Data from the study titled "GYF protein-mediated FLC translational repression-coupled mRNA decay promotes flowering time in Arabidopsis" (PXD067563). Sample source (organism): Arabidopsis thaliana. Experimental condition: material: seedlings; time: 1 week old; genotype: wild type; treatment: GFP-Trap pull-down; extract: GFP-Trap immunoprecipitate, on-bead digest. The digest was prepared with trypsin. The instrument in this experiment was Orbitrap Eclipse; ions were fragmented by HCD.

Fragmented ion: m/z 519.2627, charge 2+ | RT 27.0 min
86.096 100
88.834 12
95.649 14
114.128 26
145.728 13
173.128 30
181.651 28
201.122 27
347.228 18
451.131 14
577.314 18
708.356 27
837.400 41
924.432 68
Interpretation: LSEMTESIK, 0.75; ISEMTESIK, 0.20
I/L variants: identical fragment masses.
Precursor neutral mass: 1036.511 Da
Marked peaks (first sequence): 347.228 = y3 | 577.314 = y5 | 708.356 = y6 | 837.400 = y7 | 924.432 = y8 | 201.122 = b2 | 173.128 = a2 | 86.096 = immonium L/I